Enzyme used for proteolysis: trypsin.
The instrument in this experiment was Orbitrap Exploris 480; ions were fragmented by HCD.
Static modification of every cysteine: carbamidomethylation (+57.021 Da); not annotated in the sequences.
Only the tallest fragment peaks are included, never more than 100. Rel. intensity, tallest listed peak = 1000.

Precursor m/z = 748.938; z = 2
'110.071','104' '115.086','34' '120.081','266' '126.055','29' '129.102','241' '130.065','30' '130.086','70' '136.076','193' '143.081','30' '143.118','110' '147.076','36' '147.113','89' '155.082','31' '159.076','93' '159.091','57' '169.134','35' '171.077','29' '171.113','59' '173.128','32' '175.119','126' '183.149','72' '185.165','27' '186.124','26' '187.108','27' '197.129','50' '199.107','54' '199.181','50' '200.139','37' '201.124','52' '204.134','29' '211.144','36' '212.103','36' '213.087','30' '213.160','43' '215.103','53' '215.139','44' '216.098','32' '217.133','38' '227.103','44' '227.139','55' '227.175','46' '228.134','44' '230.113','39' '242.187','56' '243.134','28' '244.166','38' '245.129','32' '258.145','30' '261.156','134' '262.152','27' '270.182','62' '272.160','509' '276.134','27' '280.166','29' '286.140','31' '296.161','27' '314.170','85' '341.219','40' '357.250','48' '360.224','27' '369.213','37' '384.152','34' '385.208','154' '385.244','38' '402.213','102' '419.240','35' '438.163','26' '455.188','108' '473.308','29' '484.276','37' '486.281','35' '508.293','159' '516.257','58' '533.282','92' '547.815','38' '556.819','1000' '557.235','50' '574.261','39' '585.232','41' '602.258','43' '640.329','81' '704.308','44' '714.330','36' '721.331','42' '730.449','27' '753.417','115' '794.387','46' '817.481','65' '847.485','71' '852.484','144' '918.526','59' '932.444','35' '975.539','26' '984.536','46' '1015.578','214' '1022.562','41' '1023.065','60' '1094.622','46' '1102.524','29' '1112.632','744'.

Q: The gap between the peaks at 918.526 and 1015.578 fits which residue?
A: The residue matching the gap of 97.052 is proline (P), residue mass 97.053.

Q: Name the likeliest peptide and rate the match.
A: TGLLPPTSGTVLVGGK
P(correct): 0.99
Competing matches: none

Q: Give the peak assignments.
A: 147.113: y1, 204.134: y2, 261.156: y3, 360.224: y4, 473.308: y5, 730.449: y8, 817.481: y9, 918.526: y10, 1015.578: y11, 508.293: y11^2+, 1112.632: y12, 556.819: y12^2+, 159.076: b2, 272.160: b3, 385.244: b4, 129.102: y1-H2O, 130.086: y1-NH3, 186.124: y2-H2O, 187.108: y2-NH3, 1094.622: y12-H2O, 547.815: y12-H2O^2+, 244.166: a3, 357.250: a4, 143.118: internal GL-CO, 171.113: internal GL, 173.128: internal TV-CO, 183.149: internal LP-CO, 185.165: internal VL-CO, 199.107: internal PT, 199.181: internal LL-CO, 201.124: internal TV, 211.144: internal LP, 213.160: internal VL, 227.175: internal LL, 258.145: internal GTV, 270.182: internal LVG, 286.140: internal PTS, 296.161: internal PPT

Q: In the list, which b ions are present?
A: b2, b3 and b4.

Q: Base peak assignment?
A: It is y12^2+ at m/z 556.819: the last 12 residues (PPTSGTVLVGGK), charge 2+.